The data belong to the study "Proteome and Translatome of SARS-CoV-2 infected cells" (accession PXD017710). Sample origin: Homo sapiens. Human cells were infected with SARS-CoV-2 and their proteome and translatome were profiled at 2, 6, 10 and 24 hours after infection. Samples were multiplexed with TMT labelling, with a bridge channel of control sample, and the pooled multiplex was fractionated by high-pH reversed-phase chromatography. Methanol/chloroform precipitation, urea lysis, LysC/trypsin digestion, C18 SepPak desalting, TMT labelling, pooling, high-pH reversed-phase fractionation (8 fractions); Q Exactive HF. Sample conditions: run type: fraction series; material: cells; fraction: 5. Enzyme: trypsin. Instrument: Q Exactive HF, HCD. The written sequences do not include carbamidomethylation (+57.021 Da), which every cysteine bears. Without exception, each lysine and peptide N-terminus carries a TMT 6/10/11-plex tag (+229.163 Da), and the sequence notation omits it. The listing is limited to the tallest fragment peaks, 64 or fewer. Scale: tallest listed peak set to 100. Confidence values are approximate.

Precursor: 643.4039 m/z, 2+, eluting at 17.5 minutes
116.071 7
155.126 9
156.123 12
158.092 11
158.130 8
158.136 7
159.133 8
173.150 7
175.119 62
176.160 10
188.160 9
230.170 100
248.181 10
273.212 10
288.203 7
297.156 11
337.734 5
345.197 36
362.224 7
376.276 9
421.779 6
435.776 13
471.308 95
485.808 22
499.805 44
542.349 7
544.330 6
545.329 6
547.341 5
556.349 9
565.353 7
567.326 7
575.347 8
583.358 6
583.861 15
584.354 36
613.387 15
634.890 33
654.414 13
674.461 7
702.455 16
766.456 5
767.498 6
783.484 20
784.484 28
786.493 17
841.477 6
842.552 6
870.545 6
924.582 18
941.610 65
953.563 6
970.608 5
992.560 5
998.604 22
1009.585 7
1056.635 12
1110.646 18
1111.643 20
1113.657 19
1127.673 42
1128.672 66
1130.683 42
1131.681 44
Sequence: DKPAQIR
Probability: 0.95
Elemental formula: C51[13C]8H102N14[15N]2O15
Mass error: +1.0 ppm
Matched intensity: 52%
Bond coverage: 5 of 6
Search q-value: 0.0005
Organism: Homo sapiens
Observed mass: 1284.793 Da
Fragment annotation: y1-NH3 158.092, y1 175.119, whole tag 230.170, y2 288.203, int PAQ 297.156, b1 345.197, b4²⁺ 435.776, y6²⁺ 471.308, b5²⁺ 499.805, b6-H2O²⁺ 547.341, b6²⁺ 556.349, y5-NH3 567.326, y5 584.354, precursor-NH3²⁺ 634.890, int KPAQ 654.414, a2 674.461, b2 702.455, a4 842.552, b4 870.545, y6-NH3 924.582, y6 941.610, a5 970.608, b5 998.604